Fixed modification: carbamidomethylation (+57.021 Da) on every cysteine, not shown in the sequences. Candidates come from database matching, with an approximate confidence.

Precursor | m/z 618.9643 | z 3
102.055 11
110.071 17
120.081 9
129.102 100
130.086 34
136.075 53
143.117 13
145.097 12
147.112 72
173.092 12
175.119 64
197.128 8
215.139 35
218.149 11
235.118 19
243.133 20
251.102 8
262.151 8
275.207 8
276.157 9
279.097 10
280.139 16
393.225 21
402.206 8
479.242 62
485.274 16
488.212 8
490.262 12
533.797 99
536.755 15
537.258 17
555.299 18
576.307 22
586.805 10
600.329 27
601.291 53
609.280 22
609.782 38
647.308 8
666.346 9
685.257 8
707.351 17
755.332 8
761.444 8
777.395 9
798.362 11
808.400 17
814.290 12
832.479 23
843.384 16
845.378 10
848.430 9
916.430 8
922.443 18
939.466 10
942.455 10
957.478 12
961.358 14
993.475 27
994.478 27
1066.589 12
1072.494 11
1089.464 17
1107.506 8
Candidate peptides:
1. NSDRNPALAATYDYQR	0.90
Error: +2.9 ppm; Residues whose order the peaks leave open: N1-A9, T11-Q15
Assignments:
y1 175.119
y6 845.378
b9 939.466
b9-NH3 922.443
b10-NH3 993.475
Imm-Y 136.075
b10-NH3+i 994.478

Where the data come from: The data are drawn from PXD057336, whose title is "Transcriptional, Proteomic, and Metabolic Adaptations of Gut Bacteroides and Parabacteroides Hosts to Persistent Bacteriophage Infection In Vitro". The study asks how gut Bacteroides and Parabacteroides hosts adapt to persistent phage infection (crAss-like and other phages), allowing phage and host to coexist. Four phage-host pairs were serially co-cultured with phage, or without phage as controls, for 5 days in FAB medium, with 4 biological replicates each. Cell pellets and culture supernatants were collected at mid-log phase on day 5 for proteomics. The protease here was trypsin. Instrument: Orbitrap Exploris 480 (fragmentation by HCD).